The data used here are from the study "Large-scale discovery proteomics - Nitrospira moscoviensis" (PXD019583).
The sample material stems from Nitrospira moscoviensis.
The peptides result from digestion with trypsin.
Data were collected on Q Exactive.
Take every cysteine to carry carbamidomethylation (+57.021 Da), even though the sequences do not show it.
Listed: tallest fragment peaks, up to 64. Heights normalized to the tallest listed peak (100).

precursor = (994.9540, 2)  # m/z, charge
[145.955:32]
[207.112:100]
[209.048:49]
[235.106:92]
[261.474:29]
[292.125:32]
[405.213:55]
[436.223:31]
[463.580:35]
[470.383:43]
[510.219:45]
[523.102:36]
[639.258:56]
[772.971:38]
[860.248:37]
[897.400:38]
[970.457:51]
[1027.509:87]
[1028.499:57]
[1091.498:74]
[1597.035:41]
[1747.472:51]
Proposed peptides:
1. AYLGYSGWGPGQLESEM[+15.9949]K | 0.90
Chemical formula: C89H129N21O29S
Explained intensity: 38%
Bonds covered: 5 of 17
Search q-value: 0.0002
Protein match: UPF0301 protein NITMOv2_3594 (NITMOv2_3594, A0A0K2GGC1)
Protein positions: 122-139
What each peak is: 207.11 is a2, 235.11 is b2, 405.21 is b4, 510.22 is y4, 639.26 is y5, 1091.50 is y10